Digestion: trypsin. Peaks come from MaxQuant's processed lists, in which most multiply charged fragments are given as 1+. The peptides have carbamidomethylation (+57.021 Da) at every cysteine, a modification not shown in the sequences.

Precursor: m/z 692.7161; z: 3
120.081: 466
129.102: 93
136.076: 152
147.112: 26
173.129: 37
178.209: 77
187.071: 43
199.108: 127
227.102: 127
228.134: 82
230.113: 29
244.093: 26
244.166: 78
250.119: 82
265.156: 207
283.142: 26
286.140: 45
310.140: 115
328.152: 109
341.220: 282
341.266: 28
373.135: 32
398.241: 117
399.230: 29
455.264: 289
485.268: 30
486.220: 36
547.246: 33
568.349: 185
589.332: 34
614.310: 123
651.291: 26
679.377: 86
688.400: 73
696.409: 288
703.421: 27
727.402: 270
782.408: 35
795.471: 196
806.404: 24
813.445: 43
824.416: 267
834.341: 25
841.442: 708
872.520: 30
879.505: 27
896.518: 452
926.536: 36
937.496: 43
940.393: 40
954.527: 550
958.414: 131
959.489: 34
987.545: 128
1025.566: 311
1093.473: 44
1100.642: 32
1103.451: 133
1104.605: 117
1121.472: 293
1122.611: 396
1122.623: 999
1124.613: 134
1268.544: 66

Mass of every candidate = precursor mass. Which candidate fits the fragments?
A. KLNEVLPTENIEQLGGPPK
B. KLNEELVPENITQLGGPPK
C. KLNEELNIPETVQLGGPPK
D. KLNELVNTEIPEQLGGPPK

Which one? C, KLNEELNIPETVQLGGPPK. Matched b and y fragment ions: 9 for A, 12 for B, 17 for C and 9 for D.

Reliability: near certain
Peaks accounted for: 147.112 y_1 | 244.166 y_2 | 341.220 y_3 | 398.241 y_4 | 455.264 y_5 | 228.134 y_5(2+) | 568.349 y_6 | 696.409 y_7 | 795.471 y_8 | 896.518 y_9 | 1025.566 y_10 | 1122.611 y_11 | 485.268 b_4 | 614.310 b_5 | 727.402 b_6 | 841.442 b_7 | 954.527 b_8 | 129.102 y_1-18 | 679.377 y_7-17 | 879.505 y_9-17 | 1104.605 y_11-18 | 824.416 b_7-17 | 937.496 b_8-17 | 813.445 a_7 | 926.536 a_8 | 199.108 PE-28 internal | 227.102 PE internal | 244.093 NE internal | 310.140 PET-18 internal | 328.152 PET internal | 373.135 NEE internal | 486.220 LNEE internal